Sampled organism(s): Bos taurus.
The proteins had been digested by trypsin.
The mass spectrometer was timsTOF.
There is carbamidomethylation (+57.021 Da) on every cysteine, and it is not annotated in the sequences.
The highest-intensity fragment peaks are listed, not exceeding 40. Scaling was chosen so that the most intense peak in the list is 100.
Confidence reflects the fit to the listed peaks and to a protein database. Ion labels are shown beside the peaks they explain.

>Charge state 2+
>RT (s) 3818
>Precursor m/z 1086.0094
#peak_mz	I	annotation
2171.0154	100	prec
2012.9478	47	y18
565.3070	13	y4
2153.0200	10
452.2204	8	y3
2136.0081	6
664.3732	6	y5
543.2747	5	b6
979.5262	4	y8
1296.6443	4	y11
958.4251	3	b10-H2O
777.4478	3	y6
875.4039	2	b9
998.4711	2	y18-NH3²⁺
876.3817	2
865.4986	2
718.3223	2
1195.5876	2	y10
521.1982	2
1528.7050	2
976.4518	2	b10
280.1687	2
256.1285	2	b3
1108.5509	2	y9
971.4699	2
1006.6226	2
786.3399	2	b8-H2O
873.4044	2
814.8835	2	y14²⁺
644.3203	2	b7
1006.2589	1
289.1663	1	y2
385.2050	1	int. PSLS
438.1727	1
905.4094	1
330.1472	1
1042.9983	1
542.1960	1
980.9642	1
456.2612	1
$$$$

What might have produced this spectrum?
1. SAPSLSTCATSEDSLVLYNR - 0.99

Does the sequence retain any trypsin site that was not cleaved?
Missed cleavages: none.

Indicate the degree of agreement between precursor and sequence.
Compared with the calculated m/z (1086.0179), the error amounts to -7.8 ppm.

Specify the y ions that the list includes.
y2, y3, y4, y5, y6, y8, y9, y10, y11, y14 and y18.

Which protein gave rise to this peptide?
Bifunctional glutamate/proline--tRNA ligase (EPRS1, A0AAA9TMZ2), residues 743 to 762.